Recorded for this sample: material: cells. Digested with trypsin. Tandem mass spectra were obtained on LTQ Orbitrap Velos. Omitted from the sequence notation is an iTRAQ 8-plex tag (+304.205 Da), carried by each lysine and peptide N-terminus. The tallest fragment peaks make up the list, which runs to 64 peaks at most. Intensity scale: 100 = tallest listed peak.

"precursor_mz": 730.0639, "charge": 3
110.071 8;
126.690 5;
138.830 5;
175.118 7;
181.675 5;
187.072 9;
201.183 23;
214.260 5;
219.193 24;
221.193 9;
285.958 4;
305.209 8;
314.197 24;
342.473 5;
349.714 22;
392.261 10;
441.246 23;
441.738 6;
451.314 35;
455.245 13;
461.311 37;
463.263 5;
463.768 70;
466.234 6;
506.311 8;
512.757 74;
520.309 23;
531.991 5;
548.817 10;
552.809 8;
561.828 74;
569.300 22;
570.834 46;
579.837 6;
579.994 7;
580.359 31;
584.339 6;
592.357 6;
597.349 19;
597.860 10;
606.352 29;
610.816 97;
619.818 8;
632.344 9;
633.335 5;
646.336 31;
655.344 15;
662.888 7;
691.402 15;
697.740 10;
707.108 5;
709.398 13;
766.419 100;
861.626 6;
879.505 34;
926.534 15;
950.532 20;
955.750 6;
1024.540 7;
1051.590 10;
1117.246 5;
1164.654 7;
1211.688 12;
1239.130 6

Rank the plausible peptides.
RPS(ph)AIDLTALGEEK [very strong]

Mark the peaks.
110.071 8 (?);
126.690 5 (?);
138.830 5 (?);
175.118 7 (?);
181.675 5 (?);
187.072 9 (int(GE));
201.183 23 (?);
214.260 5 (?);
219.193 24 (?);
221.193 9 (?);
285.958 4 (?);
305.209 8 (cleaved tag);
314.197 24 (b3-H3PO4^2);
342.473 5 (?);
349.714 22 (b4-H3PO4^2);
392.261 10 (?);
441.246 23 (?);
441.738 6 (?);
451.314 35 (y1);
455.245 13 (b5^2);
461.311 37 (b1);
463.263 5 (?);
463.768 70 (b6-H3PO4^2);
466.234 6 (?);
506.311 8 (?);
512.757 74 (b6^2);
520.309 23 (b7-H3PO4^2);
531.991 5 (?);
548.817 10 (?);
552.809 8 (?);
561.828 74 (?);
569.300 22 (b7^2);
570.834 46 (b8-H3PO4^2);
579.837 6 (?);
579.994 7 (?);
580.359 31 (y2);
584.339 6 (?);
592.357 6 (?);
597.349 19 (?);
597.860 10 (?);
606.352 29 (b9-H3PO4^2);
610.816 97 (b8-H2O^2);
619.818 8 (b8^2);
632.344 9 (?);
633.335 5 (?);
646.336 31 (b9-H2O^2);
655.344 15 (b9^2);
662.888 7 (b10-H3PO4^2);
691.402 15 (?);
697.740 10 (?);
707.108 5 (?);
709.398 13 (y3);
766.419 100 (y4);
861.626 6 (?);
879.505 34 (y5);
926.534 15 (b6-H3PO4);
950.532 20 (y6);
955.750 6 (?);
1024.540 7 (?);
1051.590 10 (y7);
1117.246 5 (?);
1164.654 7 (y8);
1211.688 12 (b9-H3PO4);
1239.130 6 (?)

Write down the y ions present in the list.
y1, y2, y3, y4, y5, y6, y7 and y8.

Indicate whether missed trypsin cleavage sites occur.
There are none.

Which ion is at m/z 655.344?
Ion: b9^2. m/z: 655.344. Corresponds to the first 9 residues (RPSAIDLTA), charge 2+.